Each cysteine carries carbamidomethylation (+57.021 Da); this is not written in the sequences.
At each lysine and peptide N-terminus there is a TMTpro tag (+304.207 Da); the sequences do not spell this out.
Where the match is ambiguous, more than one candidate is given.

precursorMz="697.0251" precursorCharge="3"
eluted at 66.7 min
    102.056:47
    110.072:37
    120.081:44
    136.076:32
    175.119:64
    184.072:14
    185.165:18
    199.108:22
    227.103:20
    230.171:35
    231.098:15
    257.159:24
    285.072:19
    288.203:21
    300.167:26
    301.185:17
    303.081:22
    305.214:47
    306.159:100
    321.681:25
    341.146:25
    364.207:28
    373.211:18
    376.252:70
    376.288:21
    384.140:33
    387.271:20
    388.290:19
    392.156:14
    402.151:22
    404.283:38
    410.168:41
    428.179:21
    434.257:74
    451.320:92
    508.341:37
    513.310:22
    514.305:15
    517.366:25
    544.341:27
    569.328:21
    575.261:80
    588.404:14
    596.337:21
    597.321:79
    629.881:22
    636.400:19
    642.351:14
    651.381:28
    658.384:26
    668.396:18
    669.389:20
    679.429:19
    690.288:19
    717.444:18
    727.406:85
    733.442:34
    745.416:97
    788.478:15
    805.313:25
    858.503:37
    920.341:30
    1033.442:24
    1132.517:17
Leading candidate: APAGGSLVVIDDDGPDMR
Reliability: confident, 99%
Modifications: only the fixed ones | Formula: C82[13C]7H146N22[15N]2O31S | Mass error: +2.5 ppm | Matched intensity: 34% | Cleavages seen: 11 of 17
Interpreted peaks: 175.119 [y1], 306.159 [y2], 575.261 [y5], 690.288 [y6], 805.313 [y7], 920.341 [y8], 376.252 [b1], 544.341 [b3], 658.384 [b5], 745.416 [b6], 858.503 [b7], 727.406 [b6-H2O], 305.214 [whole tag]

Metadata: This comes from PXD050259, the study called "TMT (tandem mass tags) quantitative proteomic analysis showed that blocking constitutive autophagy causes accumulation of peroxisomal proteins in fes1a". Sample species: Arabidopsis thaliana. Nine-day-old seedlings were lysed in SDT buffer, digested with trypsin by FASP, and 100 µg peptides per sample were TMT-labelled. The pooled peptides were fractionated and analysed by LC-MS/MS on a Q Exactive HF. The proteins had been digested by trypsin. Fragment spectra were generated by HCD and measured on Q Exactive HF.